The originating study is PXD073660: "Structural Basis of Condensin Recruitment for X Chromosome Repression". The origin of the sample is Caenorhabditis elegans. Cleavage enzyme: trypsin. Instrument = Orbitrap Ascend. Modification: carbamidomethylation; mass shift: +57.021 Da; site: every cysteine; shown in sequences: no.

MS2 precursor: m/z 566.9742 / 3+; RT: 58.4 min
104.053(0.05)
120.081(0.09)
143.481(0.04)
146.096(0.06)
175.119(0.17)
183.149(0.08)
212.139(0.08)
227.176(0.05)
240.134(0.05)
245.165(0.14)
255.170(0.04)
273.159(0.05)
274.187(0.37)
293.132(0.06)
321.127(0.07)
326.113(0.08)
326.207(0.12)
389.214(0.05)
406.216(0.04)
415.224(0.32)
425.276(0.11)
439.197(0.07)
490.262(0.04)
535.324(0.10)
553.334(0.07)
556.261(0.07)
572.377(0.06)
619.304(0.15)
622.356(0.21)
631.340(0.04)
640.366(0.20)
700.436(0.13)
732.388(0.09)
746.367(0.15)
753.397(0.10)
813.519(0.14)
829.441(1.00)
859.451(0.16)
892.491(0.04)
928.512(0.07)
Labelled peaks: 175.119 (y1 +R), 274.187 (y2 +V), 389.214 (y3 +D), 490.262 (y4 +T), 619.304 (y5 +E), 732.388 (y6 +L), 829.441 (y7 +P), 415.224 (y7++), 928.512 (y8 +V), 255.170 (b2 +[Acetyl]-LV), 326.207 (b3 +A), 425.276 (b4 +V), 553.334 (b5 +Q), 640.366 (b6 +S), 406.216 (y7-H2O++), 535.324 (b5-H2O), 622.356 (b6-H2O), 753.397 (b7-H2O), 227.176 (a2), 556.261 (PLETD internal), 104.053 (imm(M))
Top hit: [Acetyl]-LVAVQSMVPLETDVR - 85%
Modified residues: acetylation on the N-terminus
Calculated monoisotopic mass: 1697.9022 Da
Mass error: -0.8 ppm
Explained intensity: 68%
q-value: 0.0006
Observed mass: 1697.901 Da
Order not shown by the fragments: L1-V2